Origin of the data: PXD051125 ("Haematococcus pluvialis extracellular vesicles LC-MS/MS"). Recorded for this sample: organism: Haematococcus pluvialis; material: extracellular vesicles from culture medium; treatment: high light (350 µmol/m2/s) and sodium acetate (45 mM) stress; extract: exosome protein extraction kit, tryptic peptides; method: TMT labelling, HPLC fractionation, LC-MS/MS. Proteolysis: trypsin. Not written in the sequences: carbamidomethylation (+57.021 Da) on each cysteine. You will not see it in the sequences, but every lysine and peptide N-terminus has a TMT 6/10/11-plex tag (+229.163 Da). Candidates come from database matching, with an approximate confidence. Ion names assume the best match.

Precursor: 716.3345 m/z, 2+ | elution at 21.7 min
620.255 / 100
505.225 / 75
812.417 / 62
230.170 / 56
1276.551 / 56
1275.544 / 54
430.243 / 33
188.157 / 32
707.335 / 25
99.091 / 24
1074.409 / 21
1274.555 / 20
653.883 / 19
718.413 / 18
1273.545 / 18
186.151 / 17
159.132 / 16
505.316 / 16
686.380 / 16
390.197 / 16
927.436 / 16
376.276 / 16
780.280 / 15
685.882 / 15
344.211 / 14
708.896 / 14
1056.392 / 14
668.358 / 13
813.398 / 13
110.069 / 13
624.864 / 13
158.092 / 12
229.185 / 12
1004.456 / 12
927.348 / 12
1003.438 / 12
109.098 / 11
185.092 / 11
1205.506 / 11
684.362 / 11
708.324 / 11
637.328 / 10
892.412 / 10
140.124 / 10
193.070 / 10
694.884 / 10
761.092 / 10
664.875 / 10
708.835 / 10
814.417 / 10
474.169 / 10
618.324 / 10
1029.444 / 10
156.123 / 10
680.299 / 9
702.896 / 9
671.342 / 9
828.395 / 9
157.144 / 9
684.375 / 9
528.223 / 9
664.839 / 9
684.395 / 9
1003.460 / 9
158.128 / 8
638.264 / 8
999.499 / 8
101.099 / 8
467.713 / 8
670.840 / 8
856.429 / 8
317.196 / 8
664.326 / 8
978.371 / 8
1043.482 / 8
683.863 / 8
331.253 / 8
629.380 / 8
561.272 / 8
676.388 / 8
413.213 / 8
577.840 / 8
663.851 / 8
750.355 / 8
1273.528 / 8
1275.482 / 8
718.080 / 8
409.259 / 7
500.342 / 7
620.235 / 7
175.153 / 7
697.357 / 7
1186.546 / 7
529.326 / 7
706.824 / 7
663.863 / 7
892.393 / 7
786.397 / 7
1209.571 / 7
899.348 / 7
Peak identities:
y1: 376.276
y2: 505.316
y4: 812.417
y5: 927.436
b1: 390.197
b2: 505.225
b3: 620.255
b4: 780.280
b5: 927.348
b6: 1056.392
a5: 899.348
precursor-H2O^2: 707.335
whole tag: 230.170
Peptide candidates: {"CDDCFEK": "confident, 98%"}
Modifications: only the fixed ones
Calculated mass: 1430.6576 Da
Precursor error: -2.2 ppm
Intensity explained: 29%
Order not shown by the fragments: none